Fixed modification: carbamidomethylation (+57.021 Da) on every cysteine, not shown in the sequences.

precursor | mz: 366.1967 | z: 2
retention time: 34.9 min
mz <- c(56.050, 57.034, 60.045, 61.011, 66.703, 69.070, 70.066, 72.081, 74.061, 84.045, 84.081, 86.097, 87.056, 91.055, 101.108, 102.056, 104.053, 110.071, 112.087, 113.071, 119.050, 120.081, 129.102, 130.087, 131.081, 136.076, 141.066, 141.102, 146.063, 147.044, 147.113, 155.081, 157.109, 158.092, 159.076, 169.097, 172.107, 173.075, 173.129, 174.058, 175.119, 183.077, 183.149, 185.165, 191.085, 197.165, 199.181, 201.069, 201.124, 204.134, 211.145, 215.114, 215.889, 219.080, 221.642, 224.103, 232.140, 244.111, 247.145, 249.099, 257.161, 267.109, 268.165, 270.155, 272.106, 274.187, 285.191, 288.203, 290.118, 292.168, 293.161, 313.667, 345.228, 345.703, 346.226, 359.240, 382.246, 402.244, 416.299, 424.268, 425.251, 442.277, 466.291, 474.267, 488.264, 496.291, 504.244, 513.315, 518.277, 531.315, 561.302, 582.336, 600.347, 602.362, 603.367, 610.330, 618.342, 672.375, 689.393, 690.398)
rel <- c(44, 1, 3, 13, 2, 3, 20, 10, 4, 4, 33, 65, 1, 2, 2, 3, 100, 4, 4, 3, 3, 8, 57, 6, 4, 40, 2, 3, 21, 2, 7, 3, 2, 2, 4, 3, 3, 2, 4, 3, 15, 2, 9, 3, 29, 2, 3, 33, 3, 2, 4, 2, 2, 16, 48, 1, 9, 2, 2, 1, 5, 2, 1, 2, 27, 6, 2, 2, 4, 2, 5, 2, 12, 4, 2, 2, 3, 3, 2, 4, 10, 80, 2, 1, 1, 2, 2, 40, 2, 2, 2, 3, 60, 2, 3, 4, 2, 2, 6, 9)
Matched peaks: 175.12 -> y_1 +R, 232.14 -> y_2 +G, 345.23 -> y_3 +I, 442.28 -> y_4 +P, 221.64 -> y_4 2+, 513.32 -> y_5 +A, 257.16 -> y_5 2+, 600.35 -> y_6 +S, 219.08 -> b_2 +MS, 290.12 -> b_3 +A, 157.11 -> y_1-H2O, 158.09 -> y_1-NH3, 215.11 -> y_2-NH3, 424.27 -> y_4-H2O, 425.25 -> y_4-NH3, 496.29 -> y_5-NH3, 582.34 -> y_6-H2O, 201.07 -> b_2-H2O, 272.11 -> b_3-H2O, 191.09 -> a_2, 131.08 -> internal SA-CO, 141.07 -> internal SA-H2O, 141.10 -> internal AP-CO, 159.08 -> internal SA, 169.10 -> internal AP, 183.15 -> internal PI-CO, 211.15 -> internal PI, 268.17 -> internal PIG, 60.05 -> immonium S, 70.07 -> immonium P, 86.10 -> immonium L/I, 104.05 -> immonium M, 112.09 -> immonium R-NH3
Top candidate: MSAPIGR
Est. probability: 99%
Modified residues: none
Formula: C30H54N10O9S
Calculated monoisotopic mass: 730.3796 Da
Share of listed intensity explained: 62%
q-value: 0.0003
Protein's organism: Segatella baroniae
Measured neutral mass: 730.379 Da
Residues whose order the peaks leave open: none

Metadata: Sample from Segatella baroniae B14. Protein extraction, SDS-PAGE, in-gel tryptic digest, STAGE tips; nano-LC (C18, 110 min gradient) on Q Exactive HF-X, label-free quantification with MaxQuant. Sample details: strain: B14; material: cells; medium: M2-B. Proteins were digested with trypsin. Note that fragmentation was by HCD.